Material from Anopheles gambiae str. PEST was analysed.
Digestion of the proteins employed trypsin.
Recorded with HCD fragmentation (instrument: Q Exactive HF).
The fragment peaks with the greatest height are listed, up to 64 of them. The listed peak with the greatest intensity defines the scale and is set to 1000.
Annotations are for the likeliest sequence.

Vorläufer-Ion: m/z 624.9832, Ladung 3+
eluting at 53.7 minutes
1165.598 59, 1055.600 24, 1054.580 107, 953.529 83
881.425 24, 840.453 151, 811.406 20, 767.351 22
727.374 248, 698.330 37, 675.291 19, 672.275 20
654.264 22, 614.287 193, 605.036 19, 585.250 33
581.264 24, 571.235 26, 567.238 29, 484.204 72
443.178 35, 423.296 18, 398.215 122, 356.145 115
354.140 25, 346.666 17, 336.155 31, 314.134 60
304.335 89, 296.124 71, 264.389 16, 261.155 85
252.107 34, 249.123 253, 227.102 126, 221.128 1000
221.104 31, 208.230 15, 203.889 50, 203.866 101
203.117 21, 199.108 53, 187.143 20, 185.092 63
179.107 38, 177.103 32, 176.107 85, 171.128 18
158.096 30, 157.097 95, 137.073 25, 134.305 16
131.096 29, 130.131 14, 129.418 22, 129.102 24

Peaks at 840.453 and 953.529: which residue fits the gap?
Delta = 113.076; match: leucine or isoleucine (L/I) (residue mass 113.084).

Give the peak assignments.
261.155 → y2 +NK
398.215 → y3 +H
614.287 → y5 +SE
727.374 → y6 +L
840.453 → y7 +I
953.529 → y8 +L
1054.580 → y9 +T
249.123 → b2 +TF
336.155 → b3 +S
129.102 → y1-H2O
1165.598 → y10-NH3
221.128 → a2
157.097 → int. SP-CO
185.092 → int. SP
199.108 → int. PE-CO
227.102 → int. PE
252.107 → int. HN
296.124 → int. SPE-H2O
314.134 → int. SPE
354.140 → int. SEH
356.145 → int. PEE
443.178 → int. SPEE
484.204 → int. PEEQ
585.250 → int. PEEQT
698.330 → int. PEEQTL

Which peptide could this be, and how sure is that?
1. TFSPEEQTLILSEHNK - 99%